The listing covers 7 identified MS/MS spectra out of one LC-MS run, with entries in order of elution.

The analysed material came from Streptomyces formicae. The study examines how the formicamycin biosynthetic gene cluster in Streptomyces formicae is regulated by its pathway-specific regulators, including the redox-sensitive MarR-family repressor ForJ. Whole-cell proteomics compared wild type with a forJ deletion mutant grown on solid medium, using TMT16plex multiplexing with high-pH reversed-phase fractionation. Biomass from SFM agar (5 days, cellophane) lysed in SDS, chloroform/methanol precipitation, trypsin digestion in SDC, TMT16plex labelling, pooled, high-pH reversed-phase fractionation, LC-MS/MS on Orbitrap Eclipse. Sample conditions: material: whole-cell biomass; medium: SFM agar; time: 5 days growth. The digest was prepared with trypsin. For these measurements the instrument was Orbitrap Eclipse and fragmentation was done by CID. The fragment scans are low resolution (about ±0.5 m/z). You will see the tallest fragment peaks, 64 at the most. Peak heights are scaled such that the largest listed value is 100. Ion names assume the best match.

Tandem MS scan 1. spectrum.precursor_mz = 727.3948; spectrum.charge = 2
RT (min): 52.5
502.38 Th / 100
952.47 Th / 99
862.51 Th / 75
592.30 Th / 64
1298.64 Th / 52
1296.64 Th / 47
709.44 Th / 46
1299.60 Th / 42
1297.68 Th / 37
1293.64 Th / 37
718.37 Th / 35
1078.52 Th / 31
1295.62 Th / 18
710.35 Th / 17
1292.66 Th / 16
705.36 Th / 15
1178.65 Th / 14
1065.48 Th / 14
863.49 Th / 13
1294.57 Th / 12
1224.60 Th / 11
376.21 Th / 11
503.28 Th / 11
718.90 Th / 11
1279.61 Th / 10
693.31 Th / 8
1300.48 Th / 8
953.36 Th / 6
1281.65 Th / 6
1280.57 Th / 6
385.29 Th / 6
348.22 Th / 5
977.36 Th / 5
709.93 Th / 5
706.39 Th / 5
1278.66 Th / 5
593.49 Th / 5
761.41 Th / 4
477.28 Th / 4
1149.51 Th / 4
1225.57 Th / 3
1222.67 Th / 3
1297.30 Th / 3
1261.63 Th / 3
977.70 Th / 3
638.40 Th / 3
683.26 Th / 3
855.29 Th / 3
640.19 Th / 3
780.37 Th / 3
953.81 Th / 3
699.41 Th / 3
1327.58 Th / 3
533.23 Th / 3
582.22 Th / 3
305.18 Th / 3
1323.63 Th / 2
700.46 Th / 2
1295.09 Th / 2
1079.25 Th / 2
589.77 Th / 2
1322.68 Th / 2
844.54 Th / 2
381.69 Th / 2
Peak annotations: {"y4": 502.38, "y7": 761.41, "y8": 862.51, "y10": 1078.52, "b1": 376.21, "b2": 477.28, "b3": 592.30, "b4": 693.31, "b5": 780.37, "b7": 952.47, "b8": 1065.48, "b9": 1178.65, "b10": 1279.61, "y8-H2O": 844.54, "b10-H2O": 1261.63, "a1": 348.22, "prec-H2O++": 718.37, "y4 isotope": 503.28, "b3 isotope": 593.49, "y8 isotope": 863.49, "b7 isotope": 953.36, "b10 isotope": 1280.57}
Best match: (tmtpro)-ATDTSGDLLTR (very strong)

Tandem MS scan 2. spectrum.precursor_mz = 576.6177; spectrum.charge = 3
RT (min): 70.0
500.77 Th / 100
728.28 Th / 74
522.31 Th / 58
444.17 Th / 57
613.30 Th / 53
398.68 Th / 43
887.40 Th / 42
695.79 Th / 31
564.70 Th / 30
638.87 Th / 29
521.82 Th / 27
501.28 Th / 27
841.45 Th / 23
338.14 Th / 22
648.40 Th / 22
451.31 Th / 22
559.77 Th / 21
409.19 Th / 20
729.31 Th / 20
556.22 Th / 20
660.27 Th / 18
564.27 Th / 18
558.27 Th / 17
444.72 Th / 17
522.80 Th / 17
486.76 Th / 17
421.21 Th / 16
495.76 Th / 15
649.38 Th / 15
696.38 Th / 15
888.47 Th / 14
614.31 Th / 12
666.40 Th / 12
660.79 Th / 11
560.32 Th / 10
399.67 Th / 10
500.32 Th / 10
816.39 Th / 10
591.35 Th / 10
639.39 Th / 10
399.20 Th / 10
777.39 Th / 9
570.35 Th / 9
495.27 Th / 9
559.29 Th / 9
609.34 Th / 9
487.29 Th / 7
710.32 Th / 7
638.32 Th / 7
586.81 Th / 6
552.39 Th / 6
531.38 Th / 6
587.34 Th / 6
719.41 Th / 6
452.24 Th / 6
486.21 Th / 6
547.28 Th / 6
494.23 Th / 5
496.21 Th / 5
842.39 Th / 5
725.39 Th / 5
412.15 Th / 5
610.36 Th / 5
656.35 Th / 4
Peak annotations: {"y2": 338.14, "y3": 409.19, "y4": 556.22, "y5": 613.30, "y6": 728.28, "y7": 841.45, "y7++": 421.21, "b3": 656.35, "b4": 816.39, "b5": 887.40, "b5++": 444.17, "b6++": 500.77, "b7++": 558.27, "b8++": 586.81, "b9++": 660.27, "b10++": 695.79, "b11++": 777.39, "y6-H2O": 710.32, "y7-H2O++": 412.15, "b3-H2O": 638.32, "y5 isotope": 614.31, "y6 isotope": 729.31, "y7 isotope": 842.39, "b5 isotope": 888.47}
Best match: (tmtpro)-TYSC(cam)AIDGFAYR (very strong)

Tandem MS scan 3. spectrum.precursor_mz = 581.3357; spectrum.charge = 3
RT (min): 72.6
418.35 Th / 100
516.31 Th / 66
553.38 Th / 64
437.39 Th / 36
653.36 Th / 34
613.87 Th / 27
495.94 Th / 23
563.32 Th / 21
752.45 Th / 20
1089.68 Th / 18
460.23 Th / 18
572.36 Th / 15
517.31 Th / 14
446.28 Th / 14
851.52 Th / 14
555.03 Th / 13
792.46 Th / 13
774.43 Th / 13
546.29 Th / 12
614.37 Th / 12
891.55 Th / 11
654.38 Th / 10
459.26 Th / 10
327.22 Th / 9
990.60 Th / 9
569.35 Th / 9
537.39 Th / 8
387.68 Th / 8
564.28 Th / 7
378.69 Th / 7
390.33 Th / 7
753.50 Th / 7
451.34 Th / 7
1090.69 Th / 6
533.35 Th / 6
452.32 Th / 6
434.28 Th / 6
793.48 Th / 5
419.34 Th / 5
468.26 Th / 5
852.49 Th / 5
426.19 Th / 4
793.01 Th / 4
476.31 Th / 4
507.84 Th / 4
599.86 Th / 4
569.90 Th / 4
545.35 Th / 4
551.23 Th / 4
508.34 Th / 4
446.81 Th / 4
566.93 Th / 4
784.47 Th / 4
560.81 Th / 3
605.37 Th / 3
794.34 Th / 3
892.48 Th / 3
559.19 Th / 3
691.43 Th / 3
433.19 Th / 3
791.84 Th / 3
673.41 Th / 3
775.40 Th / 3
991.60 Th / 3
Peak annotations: {"y4": 516.31, "y5": 653.36, "y5++": 327.22, "y6": 752.45, "y7": 851.52, "y7++": 426.19, "y10++": 569.90, "b1": 418.35, "b2": 533.35, "b4": 691.43, "b5": 792.46, "b6": 891.55, "b6++": 446.28, "b7": 990.60, "b7++": 495.94, "b8": 1089.68, "b8++": 545.35, "b9++": 613.87, "b12++": 784.47, "b4-H2O": 673.41, "b5-H2O": 774.43, "b6-H2O++": 437.39, "a1": 390.33, "y4 isotope": 517.31, "y5 isotope": 654.38, "y6 isotope": 753.50, "b5-H2O isotope": 775.40, "y7 isotope": 852.49, "b6 isotope": 892.48, "b7 isotope": 991.60, "b8 isotope": 1090.69}
Best match: (tmtpro)-LDASTVVVHPPFR (very strong)

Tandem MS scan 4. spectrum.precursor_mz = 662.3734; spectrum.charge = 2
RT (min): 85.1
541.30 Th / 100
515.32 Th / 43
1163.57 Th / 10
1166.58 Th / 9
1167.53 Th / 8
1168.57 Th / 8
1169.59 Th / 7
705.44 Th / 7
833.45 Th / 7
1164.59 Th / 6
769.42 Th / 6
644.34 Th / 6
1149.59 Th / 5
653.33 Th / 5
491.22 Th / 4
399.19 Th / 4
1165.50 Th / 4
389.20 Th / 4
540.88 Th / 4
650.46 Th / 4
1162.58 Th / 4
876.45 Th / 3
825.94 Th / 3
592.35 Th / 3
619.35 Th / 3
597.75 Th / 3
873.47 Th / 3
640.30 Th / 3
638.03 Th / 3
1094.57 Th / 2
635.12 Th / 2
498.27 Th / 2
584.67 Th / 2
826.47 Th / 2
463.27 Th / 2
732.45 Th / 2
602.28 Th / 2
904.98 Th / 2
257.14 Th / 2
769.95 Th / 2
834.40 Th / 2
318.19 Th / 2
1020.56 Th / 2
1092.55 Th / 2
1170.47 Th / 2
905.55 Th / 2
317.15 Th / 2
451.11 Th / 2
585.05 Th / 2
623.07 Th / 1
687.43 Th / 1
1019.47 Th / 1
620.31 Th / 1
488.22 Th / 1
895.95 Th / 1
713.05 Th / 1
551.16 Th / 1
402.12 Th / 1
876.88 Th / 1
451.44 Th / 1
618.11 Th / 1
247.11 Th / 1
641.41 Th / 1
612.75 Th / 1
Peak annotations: {"y5": 619.35, "y7": 833.45, "b1": 491.22, "b2": 592.35, "b3": 705.44, "b5": 873.47, "b7": 1149.59, "prec-H2O++": 653.33, "y5 isotope": 620.31, "y7 isotope": 834.40}
Best match: (tmtpro)-WTLPAFER (strong)

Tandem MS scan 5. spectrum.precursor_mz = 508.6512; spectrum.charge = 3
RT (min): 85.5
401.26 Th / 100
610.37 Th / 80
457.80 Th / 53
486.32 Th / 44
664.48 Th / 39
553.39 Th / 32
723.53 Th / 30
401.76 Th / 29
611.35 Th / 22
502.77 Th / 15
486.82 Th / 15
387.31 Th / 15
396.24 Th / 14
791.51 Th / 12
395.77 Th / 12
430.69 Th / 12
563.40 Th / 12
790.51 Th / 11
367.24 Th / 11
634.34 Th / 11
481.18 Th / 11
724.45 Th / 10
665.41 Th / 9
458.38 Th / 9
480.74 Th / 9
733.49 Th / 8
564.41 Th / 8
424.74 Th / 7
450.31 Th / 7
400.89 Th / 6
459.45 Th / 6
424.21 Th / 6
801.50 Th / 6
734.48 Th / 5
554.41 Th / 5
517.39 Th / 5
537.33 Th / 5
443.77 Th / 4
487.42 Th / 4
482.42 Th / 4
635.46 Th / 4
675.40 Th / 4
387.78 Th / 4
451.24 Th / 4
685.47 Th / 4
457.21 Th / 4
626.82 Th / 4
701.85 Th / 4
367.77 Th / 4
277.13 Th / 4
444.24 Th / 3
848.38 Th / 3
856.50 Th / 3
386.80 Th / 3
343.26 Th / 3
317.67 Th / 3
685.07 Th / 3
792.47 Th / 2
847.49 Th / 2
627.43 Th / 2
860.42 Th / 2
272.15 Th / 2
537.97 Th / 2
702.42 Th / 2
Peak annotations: {"y5": 791.51, "b4": 634.34, "b5": 733.49, "b5++": 367.24, "b6": 790.51, "b6++": 395.77, "b7": 847.49, "b8++": 481.18, "b4 isotope": 635.46, "y5 isotope": 792.47}
Best match: (tmtpro)-SQGGVGGLLK(tmtpro) (strong) or (tmtpro)-IVFHLGPLAPR (very weak)
Different peptides fit this precursor.

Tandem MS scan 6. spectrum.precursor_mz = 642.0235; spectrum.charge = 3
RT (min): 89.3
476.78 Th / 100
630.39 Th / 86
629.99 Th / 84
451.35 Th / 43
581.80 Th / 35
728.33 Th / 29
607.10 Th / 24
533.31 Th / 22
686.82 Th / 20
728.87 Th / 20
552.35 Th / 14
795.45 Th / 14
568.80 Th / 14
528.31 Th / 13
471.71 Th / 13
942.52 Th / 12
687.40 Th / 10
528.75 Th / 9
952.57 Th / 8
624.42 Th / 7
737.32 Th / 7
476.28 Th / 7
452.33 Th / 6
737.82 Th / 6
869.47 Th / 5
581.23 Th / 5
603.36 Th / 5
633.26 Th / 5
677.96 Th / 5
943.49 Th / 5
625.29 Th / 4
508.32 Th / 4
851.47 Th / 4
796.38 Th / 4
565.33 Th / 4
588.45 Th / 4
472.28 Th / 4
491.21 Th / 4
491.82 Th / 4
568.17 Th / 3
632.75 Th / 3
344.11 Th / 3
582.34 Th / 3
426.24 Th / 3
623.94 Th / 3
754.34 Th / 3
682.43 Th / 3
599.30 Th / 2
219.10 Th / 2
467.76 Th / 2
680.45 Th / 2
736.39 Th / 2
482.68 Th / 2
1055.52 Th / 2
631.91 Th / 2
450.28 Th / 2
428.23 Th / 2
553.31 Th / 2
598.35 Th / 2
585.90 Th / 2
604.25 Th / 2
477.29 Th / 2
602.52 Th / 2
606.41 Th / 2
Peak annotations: {"y1": 451.35, "y2": 552.35, "y4": 754.34, "y5": 869.47, "y6++": 491.82, "y7++": 565.33, "b3": 682.43, "b4": 795.45, "b5": 942.52, "b5++": 471.71, "b6": 1055.52, "b6++": 528.31, "b7++": 585.90, "y4-H2O": 736.39, "y5-H2O": 851.47, "b10-H2O++": 728.33, "y1 isotope": 452.33, "y2 isotope": 553.31, "b4 isotope": 796.38, "b5 isotope": 943.49}
Best match: (tmtpro)-TEFLFLDDSTK(tmtpro) (strong)

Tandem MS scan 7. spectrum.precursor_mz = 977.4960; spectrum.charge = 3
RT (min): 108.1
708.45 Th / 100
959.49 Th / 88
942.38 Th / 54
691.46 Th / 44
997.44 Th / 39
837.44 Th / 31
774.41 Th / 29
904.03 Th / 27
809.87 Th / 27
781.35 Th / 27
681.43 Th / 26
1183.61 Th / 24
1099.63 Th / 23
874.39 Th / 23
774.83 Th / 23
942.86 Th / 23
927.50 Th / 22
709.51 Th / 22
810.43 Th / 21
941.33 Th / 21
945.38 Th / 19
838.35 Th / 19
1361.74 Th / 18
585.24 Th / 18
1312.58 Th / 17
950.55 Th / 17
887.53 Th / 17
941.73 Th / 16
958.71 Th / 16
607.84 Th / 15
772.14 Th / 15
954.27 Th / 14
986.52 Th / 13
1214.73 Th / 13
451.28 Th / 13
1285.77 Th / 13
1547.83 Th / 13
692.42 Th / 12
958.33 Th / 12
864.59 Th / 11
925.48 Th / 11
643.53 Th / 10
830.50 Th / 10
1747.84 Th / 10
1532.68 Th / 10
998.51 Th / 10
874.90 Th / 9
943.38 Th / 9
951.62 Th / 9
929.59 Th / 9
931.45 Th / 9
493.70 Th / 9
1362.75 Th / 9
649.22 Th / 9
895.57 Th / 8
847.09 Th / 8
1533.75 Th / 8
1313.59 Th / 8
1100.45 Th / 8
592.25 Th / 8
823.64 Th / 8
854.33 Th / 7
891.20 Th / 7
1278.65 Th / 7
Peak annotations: {"y1": 451.28, "y3": 708.45, "y4": 837.44, "y5": 997.44, "y6": 1183.61, "y7": 1312.58, "b4": 691.46, "b6": 887.53, "b7": 986.52, "b8": 1099.63, "b9": 1214.73, "b9++": 607.84, "b10": 1361.74, "b10++": 681.43, "b11": 1547.83, "b11++": 774.41, "b12++": 809.87, "b13": 1747.84, "b13++": 874.39, "b4 isotope": 692.42, "y3 isotope": 709.51, "y4 isotope": 838.35, "y5 isotope": 998.51, "b8 isotope": 1100.45, "y7 isotope": 1313.59, "b10 isotope": 1362.75}
Best match: (tmtpro)-SAEVPVVIDFWAEWC(cam)EPC(cam)K(tmtpro) (very strong)